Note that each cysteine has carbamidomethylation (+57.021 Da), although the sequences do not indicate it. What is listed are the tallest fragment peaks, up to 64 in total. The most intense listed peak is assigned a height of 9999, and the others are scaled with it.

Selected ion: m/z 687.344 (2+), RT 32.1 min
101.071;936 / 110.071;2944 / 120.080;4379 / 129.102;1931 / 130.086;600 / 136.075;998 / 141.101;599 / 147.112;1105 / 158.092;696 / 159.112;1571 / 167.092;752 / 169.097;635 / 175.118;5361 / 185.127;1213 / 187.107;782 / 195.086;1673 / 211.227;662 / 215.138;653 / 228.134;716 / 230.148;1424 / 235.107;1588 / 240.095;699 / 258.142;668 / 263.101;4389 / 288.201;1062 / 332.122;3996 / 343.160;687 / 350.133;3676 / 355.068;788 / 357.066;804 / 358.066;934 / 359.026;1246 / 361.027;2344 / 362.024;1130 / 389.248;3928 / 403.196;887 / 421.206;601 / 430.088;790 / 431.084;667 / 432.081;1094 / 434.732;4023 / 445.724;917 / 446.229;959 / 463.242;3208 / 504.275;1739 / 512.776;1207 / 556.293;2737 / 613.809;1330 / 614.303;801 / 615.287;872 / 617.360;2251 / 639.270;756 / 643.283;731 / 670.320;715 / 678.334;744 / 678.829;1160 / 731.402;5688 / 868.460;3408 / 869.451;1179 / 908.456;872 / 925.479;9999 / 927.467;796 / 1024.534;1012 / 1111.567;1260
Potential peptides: {"FDSVGHNLDTLR": "50%", "FDSVGHNLDTIR": "50%"}
Peak annotations (first sequence): immonium H (110.071) | immonium F (120.080) | y1-NH3 (158.092) | int SV-CO (159.112) | int GH-CO (167.092) | int SV-H2O (169.097) | y1 (175.118) | int SV (187.107) | int GH (195.086) | int TL (215.138) | int NL (228.134) | a2 (235.107) | b2 (263.101) | y2 (288.201) | b3-H2O (332.122) | int NLD (343.160) | b3 (350.133) | y3 (389.248) | y7(2+) (434.732) | y8(2+) (463.242) | y4 (504.275) | y9(2+) (512.776) | y10(2+) (556.293) | y11(2+) (613.809) | a6 (615.287) | y5 (617.360) | b6 (643.283) | p-H2O(2+) (678.334) | p-NH3(2+) (678.829) | y6 (731.402) | y7 (868.460) | y8-NH3 (908.456) | y8 (925.479) | y10 (1111.567)

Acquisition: Digestion: trypsin. Instrument used: Q Exactive HF-X.